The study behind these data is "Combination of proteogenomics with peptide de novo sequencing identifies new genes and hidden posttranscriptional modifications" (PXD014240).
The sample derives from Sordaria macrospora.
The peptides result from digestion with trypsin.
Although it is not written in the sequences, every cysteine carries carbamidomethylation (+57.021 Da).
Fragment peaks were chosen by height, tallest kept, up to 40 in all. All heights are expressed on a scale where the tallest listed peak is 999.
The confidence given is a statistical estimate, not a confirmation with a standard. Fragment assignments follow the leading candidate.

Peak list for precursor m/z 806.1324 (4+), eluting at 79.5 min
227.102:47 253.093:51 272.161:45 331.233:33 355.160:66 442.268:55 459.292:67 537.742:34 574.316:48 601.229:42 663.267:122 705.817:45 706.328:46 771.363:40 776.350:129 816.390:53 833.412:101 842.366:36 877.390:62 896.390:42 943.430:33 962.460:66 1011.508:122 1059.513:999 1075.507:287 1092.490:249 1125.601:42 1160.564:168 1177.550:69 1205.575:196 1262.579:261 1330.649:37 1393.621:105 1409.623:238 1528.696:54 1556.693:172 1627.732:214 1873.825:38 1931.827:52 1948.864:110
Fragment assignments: 1059.513 (y9); 1262.579 (b11); 1092.490 (b9); 1409.623 (b12); 1627.732 (b14); 1205.575 (b10); 1556.693 (b13); 1160.564 (y10); 776.350 (b6); 663.267 (b5); 1948.864 (b17); 833.412 (y7); 459.292 (y4); 355.160 (int PEQ); 962.460 (y8); 877.390 (b7); 442.268 (y4-17); 1528.696 (a13); 816.390 (y7-17); 1931.827 (b17-17); 253.093 (b2); 574.316 (y5); 227.102 (int PE); 272.161 (int TGL); 601.229 (int PEQMD); 1873.825 (b16-18); 1330.649 (y12); 537.742 (b9-18(2+)); 331.233 (y3)
Leading candidate: HDWSHITSQIGM[+15.9949]FAYTGLTPEQMDQLAK - almost certain, 99%
Molecular formula: C142H213N37O45S2; Calculated mass: 3220.4958 Da; Explained intensity: 81%; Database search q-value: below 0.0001; From protein: Aspartate aminotransferase (SMACR_08142, A0A8S8ZH96); Neutral mass: 3220.500 Da